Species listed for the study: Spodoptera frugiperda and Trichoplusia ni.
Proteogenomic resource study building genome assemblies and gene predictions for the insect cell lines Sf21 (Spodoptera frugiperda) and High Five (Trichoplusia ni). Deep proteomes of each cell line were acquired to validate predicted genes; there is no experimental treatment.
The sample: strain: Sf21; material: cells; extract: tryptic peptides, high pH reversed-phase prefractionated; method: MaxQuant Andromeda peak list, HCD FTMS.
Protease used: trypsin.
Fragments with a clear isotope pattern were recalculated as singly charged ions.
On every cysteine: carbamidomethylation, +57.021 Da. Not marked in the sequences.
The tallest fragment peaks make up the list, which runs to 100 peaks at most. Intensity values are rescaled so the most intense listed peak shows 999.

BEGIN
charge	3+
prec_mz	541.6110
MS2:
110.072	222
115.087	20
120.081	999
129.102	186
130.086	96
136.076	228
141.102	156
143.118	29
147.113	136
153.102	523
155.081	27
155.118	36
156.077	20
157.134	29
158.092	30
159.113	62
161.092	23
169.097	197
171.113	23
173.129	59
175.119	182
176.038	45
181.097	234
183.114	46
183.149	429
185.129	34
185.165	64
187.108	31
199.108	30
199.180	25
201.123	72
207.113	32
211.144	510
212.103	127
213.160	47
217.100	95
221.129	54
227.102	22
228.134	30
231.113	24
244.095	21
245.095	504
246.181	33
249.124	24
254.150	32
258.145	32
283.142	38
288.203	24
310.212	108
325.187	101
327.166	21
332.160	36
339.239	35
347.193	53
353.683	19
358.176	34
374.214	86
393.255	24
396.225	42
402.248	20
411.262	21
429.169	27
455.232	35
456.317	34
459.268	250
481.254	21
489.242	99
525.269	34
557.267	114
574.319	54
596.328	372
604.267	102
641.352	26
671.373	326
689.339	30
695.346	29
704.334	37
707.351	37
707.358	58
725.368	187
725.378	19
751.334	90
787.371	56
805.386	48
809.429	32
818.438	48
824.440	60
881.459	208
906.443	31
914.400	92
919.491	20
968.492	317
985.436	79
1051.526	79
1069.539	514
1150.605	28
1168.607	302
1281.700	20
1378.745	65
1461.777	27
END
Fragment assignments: y1 147.11, y3 347.19, y5 574.32, y6 671.37, y7 818.44, y8 919.49, b5 557.27, b6 704.33, b7 805.39, y1-18 129.10, y1-17 130.09, y2-18 258.15, y9-17^2+ 525.27, b7-18 787.37, Imm-F 120.08
Best hit: KNENAFTFPNLAEK (0.99)
Calculated mass: 1621.8100 Da
Intensity explained: 21%
Cleavages seen: 7 of 13
Residues the ladder does not order: K1-A5, N10-L11, A12-E13